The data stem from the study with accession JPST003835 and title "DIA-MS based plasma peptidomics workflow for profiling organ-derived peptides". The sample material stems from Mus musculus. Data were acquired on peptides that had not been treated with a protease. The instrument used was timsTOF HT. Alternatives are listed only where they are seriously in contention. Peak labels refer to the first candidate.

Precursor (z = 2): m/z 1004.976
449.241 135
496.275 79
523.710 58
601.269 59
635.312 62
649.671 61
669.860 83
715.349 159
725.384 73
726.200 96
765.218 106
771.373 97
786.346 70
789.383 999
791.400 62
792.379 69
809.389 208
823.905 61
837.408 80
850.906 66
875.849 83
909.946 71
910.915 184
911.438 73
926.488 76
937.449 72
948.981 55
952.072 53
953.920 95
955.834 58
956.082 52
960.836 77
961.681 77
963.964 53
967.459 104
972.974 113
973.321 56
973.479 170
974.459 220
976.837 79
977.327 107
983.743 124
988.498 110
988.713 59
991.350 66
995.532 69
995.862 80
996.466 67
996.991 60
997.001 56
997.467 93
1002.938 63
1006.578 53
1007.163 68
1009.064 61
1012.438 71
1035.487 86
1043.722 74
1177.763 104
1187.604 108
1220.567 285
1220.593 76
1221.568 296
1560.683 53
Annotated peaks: y4 449.241, y6 635.312, y8-CH4SO 725.384, y8-H2O 771.373, y8 789.383, b6 809.389, b15^2+ 837.408, b16^2+ 910.915, b17^2+ 967.459, precursor-CH4SO^2+ 972.974, precursor-CH4SO^2+ isotope 973.479, y10 974.459, precursor-NH3^2+ 996.466, b8 1035.487, b10 1220.567, b10 isotope 1221.568, b14 1560.683
Peptide call: FYLNRDPEGQPGGELM[+15.9949]LG
Reliability: very likely, 90%
Elemental formula: C88H133N23O29S
Calculated monoisotopic mass: 2007.9360 Da
Backbone bonds with an ion: 8 of 17
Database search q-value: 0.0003
Residues whose order the peaks leave open: F1-D6, P7-E8, G9-Q10, P11-G12, G13-E14